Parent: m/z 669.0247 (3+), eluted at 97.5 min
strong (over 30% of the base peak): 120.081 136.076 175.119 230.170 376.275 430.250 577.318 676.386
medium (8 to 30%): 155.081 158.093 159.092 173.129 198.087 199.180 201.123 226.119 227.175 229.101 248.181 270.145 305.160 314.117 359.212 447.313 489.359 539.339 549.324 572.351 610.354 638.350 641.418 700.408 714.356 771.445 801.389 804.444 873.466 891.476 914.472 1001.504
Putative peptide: [TMT6plex]-EAFVQSISLSATGYFR (very high)
Chemical formula: C89[13C]4H142N21[15N]O27
Matched intensity: 65%
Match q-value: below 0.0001
Protein match: Aldehyde oxidase 3 (Aox3, G3X982)
Order taken from the database: A11-F15
Interpreted peaks: 120.081 is immonium F | 136.076 is immonium Y | 158.093 is y1-NH3 | 173.129 is SI-CO internal | 175.119 is y1 | 201.123 is SI internal | 230.170 is tag ion | 305.160 is y2-NH3 | 359.212 is b1 | 430.250 is b2 | 549.324 is a3 | 577.318 is b3 | 676.386 is b4 | 714.356 is y6 | 801.389 is y7 | 804.444 is b5 | 873.466 is b6-H2O | 891.476 is b6 | 914.472 is y8 | 1001.504 is y9

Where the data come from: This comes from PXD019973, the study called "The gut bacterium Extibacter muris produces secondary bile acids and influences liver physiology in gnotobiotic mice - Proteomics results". In terms of species, the sample is from Mus musculus. Recorded for this sample: material: liver. Protease used: trypsin. The peptides were measured on Q Exactive HF.